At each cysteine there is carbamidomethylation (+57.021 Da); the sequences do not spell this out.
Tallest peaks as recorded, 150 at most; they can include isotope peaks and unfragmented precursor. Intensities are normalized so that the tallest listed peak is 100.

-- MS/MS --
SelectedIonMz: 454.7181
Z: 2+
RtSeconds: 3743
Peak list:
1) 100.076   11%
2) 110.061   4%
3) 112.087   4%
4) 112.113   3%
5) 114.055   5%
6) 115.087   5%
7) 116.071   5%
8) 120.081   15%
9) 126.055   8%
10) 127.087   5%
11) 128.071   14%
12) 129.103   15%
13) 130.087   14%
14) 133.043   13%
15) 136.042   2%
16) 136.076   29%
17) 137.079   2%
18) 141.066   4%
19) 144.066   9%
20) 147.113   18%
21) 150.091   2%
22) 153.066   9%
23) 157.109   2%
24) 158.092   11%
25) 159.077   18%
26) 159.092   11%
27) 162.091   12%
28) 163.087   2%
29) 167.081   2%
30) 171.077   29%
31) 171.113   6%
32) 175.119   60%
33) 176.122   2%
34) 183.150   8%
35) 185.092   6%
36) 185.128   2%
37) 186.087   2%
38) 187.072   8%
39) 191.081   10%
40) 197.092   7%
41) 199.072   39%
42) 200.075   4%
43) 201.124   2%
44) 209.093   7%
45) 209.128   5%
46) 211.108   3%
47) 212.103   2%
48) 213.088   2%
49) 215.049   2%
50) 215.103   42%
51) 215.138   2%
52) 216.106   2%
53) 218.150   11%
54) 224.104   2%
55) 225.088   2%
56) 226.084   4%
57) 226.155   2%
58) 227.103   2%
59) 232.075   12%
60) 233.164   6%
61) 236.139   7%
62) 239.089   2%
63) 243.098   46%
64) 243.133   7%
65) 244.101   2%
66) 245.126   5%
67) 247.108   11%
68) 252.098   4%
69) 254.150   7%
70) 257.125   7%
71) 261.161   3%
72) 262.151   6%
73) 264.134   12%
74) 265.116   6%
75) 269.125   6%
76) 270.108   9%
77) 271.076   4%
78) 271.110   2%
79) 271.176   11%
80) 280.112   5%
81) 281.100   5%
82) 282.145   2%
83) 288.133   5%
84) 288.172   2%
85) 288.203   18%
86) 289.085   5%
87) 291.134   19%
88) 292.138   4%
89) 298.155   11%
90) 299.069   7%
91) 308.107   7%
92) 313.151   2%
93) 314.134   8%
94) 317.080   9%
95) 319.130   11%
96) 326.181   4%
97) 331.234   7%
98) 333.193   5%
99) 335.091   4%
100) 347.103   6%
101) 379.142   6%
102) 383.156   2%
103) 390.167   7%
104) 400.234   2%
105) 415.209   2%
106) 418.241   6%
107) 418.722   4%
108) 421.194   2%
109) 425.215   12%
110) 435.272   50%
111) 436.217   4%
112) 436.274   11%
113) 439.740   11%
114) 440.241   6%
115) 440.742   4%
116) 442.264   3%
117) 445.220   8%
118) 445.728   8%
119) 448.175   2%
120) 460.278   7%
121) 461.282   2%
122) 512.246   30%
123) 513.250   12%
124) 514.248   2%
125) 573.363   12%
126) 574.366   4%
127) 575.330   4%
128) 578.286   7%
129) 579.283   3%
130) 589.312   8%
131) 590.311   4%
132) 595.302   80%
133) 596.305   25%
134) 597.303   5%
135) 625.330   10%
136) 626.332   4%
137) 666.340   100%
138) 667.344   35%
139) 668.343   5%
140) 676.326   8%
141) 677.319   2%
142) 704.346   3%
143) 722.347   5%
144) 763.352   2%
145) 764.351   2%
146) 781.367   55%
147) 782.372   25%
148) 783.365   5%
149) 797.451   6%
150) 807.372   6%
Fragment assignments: 100.076 = a1, 112.087 = immonium R-NH3, 120.081 = immonium F, 128.071 = b1, 133.043 = immonium C(cam), 157.109 = y1-H2O, 158.092 = y1-NH3, 159.077 = int(DA-CO), 175.119 = y1, 176.122 = y1 isotope, 187.072 = int(DA), 215.103 = a2, 216.106 = a2 isotope, 225.088 = b2-H2O, 232.075 = int(AC), 233.164 = int(FI-CO), 243.098 = b2, 244.101 = b2 isotope, 261.161 = int(FI), 271.176 = y2-NH3, 280.112 = int(CF-CO), 288.203 = y2, 298.155 = y4(2+), 308.107 = int(CF), 314.134 = b3, 347.103 = int(DAC), 379.142 = int(ACF), 418.241 = y3-NH3, 421.194 = int(CFI), 435.272 = y3, 436.274 = y3 isotope, 595.302 = y4, 596.305 = y4 isotope, 597.303 = y4 2nd isotope, 666.340 = y5, 667.344 = y5 isotope, 668.343 = y5 2nd isotope, 763.352 = y6-H2O, 764.351 = y6-H2O isotope, 781.367 = y6, 782.372 = y6 isotope
Call: [Delta:H(2)C(2)]-TDACFIR
ID confidence: probable
Next best: n/a
PTMs: an acetaldehyde adduct on the N-terminus
Monoisotopic mass: 907.4222 Da
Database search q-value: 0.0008
Protein: 26S proteasome regulatory subunit 7 (PSMC2, P35998)
Observed mass: 907.422 Da
Order not shown by the fragments: none

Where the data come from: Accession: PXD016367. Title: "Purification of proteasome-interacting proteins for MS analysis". organism=Homo sapiens. The study screens for proteins that interact with the proteasome in human HCT116 cells. Cells with an endogenous PSMD6-EGFP-3xFLAG knock-in and untagged wild-type cells were formaldehyde cross-linked, and proteasome complexes were affinity-purified with anti-FLAG beads for LC-MS/MS, with wild type as the background control. Sample details: strain: HCT116; material: cells; genotype: PSMD6-EGFP-3xFLAG knock-in (homozygous); treatment: formaldehyde cross-linking 0.2%; extract: anti-FLAG pull-down, FLAG peptide elution. Enzymatic digestion was performed using trypsin. Mass spectrometer Q Exactive, fragmentation HCD.